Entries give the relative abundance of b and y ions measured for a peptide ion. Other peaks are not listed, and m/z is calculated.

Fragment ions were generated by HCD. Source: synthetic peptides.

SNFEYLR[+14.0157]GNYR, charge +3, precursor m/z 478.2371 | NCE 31
175.119  50 [y1]
202.082  180 [b2]
340.185  50 [y5^2+]
396.727  130 [y6^2+]
478.259  770 [y7^2+]
509.247  80 [y4]
542.780  480 [y8^2+]
616.315  1000 [y9^2+]
673.336  120 [y10^2+]

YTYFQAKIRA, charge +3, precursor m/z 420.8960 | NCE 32
246.156  110 [y2]
265.118  330 [b2]
343.719  80 [y6^2+]
359.240  220 [y3]
417.253  520 [y7^2+]
487.335  400 [y4]
498.785  280 [y8^2+]
549.309  130 [y9^2+]
558.372  1000 [y5]
686.431  940 [y6]
833.499  790 [y7]
996.562  20 [y8]

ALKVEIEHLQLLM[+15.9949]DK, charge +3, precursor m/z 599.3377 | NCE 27
147.113  158 [y1]
185.128  105 [b2]
262.140  53 [y2]
409.175  53 [y3]
412.292  105 [b4]
460.764  211 [b8^2+]
507.276  105 [y8^2+]
517.306  105 [b9^2+]
522.259  53 [y4]
581.335  105 [b10^2+]
628.339  158 [y10^2+]
635.343  105 [y5]
692.861  474 [y11^2+]
742.395  1000 [y12^2+]
763.402  158 [y6]
783.461  105 [b7]
806.442  579 [y13^2+]
876.486  105 [y7]

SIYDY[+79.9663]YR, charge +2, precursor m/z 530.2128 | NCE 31
175.119  70 [y1]
201.123  130 [b2]
338.182  30 [y2]
430.155  80 [y5^2+]
581.212  190 [y3]
696.239  320 [y4]
859.302  1000 [y5]

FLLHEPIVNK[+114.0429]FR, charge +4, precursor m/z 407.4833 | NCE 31
175.119  390 [y1]
256.155  50 [b4^2+]
261.160  640 [b2]
282.666  60 [y3^2+]
320.676  80 [b5^2+]
322.187  1000 [y2]
339.688  40 [y4^2+]
369.203  80 [b6^2+]
389.222  20 [y5^2+]
425.745  30 [b7^2+]
456.258  60 [y10^3+]
475.279  20 [b8^2+]
494.290  140 [y7^2+]
511.303  100 [b4]
564.325  460 [y3]
640.345  180 [b5]
678.368  750 [y4]
737.398  150 [b6]
777.437  360 [y5]
850.482  210 [b7]
890.521  60 [y6]
949.551  40 [b8]
987.573  30 [y7]

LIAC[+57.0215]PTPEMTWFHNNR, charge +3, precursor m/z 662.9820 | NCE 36
175.119  130 [y1]
227.175  850 [b2]
270.635  20 [y4^2+]
289.162  80 [y2]
298.213  260 [b3]
344.170  40 [y5^2+]
403.205  330 [y3]
437.209  30 [y6^2+]
458.243  20 [b4]
487.733  30 [y7^2+]
540.264  610 [y4]
553.253  200 [y8^2+]
617.775  100 [y9^2+]
666.301  1000 [y10^2+]
687.332  570 [y5]
716.825  170 [y11^2+]
765.351  70 [y12^2+]
873.411  600 [y6]
974.459  610 [y7]
1105.500  450 [y8]
1234.542  220 [y9]
1331.595  790 [y10]
1432.643  60 [y11]
1529.695  120 [y12]

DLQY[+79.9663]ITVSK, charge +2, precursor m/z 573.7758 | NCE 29
147.113  230 [y1]
229.118  350 [b2]
234.145  480 [y2]
333.213  240 [y3]
357.177  120 [b3]
434.261  390 [y4]
459.720  380 [y7^2+]
516.262  170 [y8^2+]
547.345  250 [y5]
600.207  130 [b4]
790.375  1000 [y6]
918.433  590 [y7]

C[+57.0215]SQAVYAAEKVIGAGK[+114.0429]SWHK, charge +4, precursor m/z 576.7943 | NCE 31
147.113  640 [y1]
248.070  340 [b2]
284.172  250 [y2]
376.129  330 [b3]
400.214  160 [y5^2+]
428.725  150 [y6^2+]
447.166  390 [b4]
464.243  110 [y7^2+]
492.754  320 [y8^2+]
508.948  110 [y13^3+]
532.627  310 [y14^3+]
546.234  270 [b5]
549.296  410 [y9^2+]
557.283  390 [y4]
586.981  990 [y15^3+]
598.830  160 [y10^2+]
620.004  310 [y16^3+]
643.683  390 [y17^3+]
662.878  270 [y11^2+]
686.369  310 [y18^3+]
715.380  210 [y19^3+]
727.399  390 [y12^2+]
762.918  650 [y13^2+]
798.436  950 [y14^2+]
799.421  490 [y5]
856.442  210 [y6]
879.968  1000 [y15^2+]
929.502  200 [y16^2+]
965.021  280 [y17^2+]
984.501  420 [y8]
1097.585  250 [y9]